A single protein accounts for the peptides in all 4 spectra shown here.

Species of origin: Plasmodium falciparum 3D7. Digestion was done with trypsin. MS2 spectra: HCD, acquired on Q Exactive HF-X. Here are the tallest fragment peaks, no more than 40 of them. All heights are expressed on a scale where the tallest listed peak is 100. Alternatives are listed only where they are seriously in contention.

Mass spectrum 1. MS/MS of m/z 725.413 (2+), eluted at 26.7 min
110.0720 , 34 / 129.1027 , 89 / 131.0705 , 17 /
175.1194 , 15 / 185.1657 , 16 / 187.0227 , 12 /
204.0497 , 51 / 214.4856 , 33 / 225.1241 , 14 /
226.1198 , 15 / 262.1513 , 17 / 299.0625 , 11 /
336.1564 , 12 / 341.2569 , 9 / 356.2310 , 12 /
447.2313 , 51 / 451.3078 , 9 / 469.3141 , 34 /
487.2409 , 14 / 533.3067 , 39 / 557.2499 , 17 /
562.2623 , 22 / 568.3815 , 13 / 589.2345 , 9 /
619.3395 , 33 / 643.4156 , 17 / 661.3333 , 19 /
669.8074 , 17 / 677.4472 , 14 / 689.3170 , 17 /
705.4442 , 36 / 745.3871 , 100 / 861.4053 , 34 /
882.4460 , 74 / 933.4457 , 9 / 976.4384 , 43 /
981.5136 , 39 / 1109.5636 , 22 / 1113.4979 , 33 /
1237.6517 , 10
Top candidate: VLKQVHPDTGISR
Conf.: 99%
Fragment matches: 110.0720 imm. H, 175.1194 y1, 185.1657 a2, 262.1513 y2, 341.2569 b3, 356.2310 KQV internal, 451.3078 b4-H2O, 469.3141 b4, 533.3067 y5, 568.3815 b5, 619.3395 y11^2+, 677.4472 a6, 705.4442 b6, 745.3871 y7, 882.4460 y8, 981.5136 y9, 1109.5636 y10

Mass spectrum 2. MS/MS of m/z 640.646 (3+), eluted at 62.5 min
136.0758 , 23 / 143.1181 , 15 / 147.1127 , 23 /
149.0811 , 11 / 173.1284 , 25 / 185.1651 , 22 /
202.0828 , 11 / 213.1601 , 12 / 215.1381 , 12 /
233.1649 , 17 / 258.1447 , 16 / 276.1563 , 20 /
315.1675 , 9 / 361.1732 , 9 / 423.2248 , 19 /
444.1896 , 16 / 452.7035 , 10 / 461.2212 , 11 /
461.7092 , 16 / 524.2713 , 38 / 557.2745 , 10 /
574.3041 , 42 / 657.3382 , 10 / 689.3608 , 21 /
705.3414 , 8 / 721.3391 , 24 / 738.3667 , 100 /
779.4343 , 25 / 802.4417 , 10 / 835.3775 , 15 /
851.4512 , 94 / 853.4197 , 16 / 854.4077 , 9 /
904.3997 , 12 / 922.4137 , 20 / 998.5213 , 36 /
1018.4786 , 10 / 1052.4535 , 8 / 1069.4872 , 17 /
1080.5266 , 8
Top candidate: KSMNIM[Oxidation]NSFLVDTFEK
Conf.: 99%
Fragment matches: 147.1127 y1, 185.1651 LV-CO internal, 202.0828 NS internal, 213.1601 LV internal, 258.1447 y2-H2O, 276.1563 y2, 361.1732 b6^2+, 423.2248 y3, 444.1896 b4-NH3, 452.7035 b8-H2O^2+, 461.2212 b4, 461.7092 b8^2+, 524.2713 y4, 557.2745 b5-NH3, 574.3041 b5, 657.3382 b6-CH4SO, 721.3391 b6, 738.3667 y6, 835.3775 b7, 851.4512 y7, 904.3997 b8-H2O, 922.4137 b8, 998.5213 y8, 1052.4535 b9-NH3, 1069.4872 b9

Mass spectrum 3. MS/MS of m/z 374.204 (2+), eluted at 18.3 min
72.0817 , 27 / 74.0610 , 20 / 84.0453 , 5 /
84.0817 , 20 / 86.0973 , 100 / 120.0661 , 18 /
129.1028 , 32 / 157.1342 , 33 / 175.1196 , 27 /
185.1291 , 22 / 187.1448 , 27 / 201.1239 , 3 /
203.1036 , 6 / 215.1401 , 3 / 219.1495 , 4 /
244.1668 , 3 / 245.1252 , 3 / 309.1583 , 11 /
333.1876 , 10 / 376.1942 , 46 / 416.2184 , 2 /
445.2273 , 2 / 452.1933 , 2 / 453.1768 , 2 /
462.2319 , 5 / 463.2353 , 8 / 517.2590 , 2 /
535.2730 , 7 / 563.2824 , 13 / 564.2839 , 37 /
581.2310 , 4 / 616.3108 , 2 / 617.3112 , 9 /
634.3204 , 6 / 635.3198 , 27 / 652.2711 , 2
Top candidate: IATEASR
Conf.: 99%
Fragment matches: 74.0610 imm. T, 84.0453 imm. E-H2O, 86.0973 imm. L/I, 157.1342 a2, 175.1196 y1, 185.1291 b2, 245.1252 y2-NH3, 333.1876 y3, 462.2319 y4, 563.2824 y5, 616.3108 y6-H2O, 634.3204 y6

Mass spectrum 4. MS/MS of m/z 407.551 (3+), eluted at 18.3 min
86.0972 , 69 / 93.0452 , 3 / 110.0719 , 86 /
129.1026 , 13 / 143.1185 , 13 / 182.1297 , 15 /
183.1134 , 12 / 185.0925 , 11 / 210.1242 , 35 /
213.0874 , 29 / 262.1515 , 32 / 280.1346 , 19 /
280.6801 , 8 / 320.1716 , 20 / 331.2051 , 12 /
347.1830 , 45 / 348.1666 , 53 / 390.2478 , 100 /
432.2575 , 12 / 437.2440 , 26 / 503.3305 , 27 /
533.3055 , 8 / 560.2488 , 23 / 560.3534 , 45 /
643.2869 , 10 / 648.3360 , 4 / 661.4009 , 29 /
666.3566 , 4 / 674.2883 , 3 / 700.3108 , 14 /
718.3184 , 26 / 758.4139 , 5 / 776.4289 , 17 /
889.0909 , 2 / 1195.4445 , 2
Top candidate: [Gln->pyro-Glu]-QVHPDTGISRK
Conf.: 99%
Fragment matches: 86.0972 imm. L/I, 110.0719 imm. H, 129.1026 y1-H2O, 183.1134 a2, 185.0925 PD-CO internal, 213.0874 PD internal, 280.6801 y5^2+, 320.1716 a3, 331.2051 y6^2+, 348.1666 b3, 390.2478 y3, 437.2440 y8^2+, 503.3305 y4, 560.2488 b5, 560.3534 y5, 643.2869 b6-H2O, 661.4009 y6, 700.3108 b7-H2O, 718.3184 b7, 758.4139 y7-H2O, 776.4289 y7

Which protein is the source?
Histone H2B (PF3D7_1105100, Q8IIV1).

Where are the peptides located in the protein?
VLKQVHPDTGISR (37-49), QVHPDTGISRK (40-50), KSMNIMNSFLVDTFEK (50-65), IATEASR (66-72).

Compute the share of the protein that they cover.
Coverage by residue: 36 of 117 (31%).